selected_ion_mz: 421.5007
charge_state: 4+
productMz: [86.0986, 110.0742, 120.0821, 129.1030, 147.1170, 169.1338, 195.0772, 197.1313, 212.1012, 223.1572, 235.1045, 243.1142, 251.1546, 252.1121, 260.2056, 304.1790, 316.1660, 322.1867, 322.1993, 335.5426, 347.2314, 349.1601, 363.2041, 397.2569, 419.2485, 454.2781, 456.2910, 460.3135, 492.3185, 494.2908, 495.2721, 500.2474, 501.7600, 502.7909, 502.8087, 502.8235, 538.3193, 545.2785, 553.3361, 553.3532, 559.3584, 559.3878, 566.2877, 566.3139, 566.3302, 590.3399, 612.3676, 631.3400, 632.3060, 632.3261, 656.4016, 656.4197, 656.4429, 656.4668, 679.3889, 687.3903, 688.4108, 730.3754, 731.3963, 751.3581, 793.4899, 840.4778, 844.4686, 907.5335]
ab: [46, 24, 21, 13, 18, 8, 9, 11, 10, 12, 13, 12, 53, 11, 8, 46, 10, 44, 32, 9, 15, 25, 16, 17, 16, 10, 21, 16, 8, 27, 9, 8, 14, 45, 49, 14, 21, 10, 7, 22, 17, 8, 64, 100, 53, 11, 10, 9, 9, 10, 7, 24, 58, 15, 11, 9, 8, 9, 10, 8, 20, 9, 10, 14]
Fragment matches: 566.31 b_5, 656.44 y_6, 251.15 b_2, 86.10 imm. L/I, 304.18 b_3-H2O, 502.79 y_9^2, 322.19 b_3, 494.29 y_9-NH3^2, 110.07 imm. H, 120.08 imm. F, 538.32 a_5, 793.49 y_7, 397.26 y_7^2, 460.31 y_4, 419.25 b_4, 347.23 y_3, 907.53 y_8, 129.10 y_1-H2O, 223.16 a_2, 679.39 b_6, 197.13 int. PV, 252.11 int. NH, 454.28 y_8^2, 316.17 int. APF, 335.54 y_9^3, 169.13 int. PV-CO, 559.39 y_5
Best match: HLAPFLPNHPVISLK (99%)
Modifications: none; Share of listed intensity explained: 53%; Bonds covered: 11 of 14; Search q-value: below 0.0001; From protein: Glycine dehydrogenase (decarboxylating), mitochondrial (GLDC, P23378); Taxon: Homo sapiens; Residues whose order the peaks leave open: H1-L2, S13-K15

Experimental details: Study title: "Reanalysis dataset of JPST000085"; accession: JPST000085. Source organism: Homo sapiens. Sample conditions: strain: 585A1 induced pluripotent stem cell line; material: cells. Protease: trypsin. The data come from TripleTOF 5600.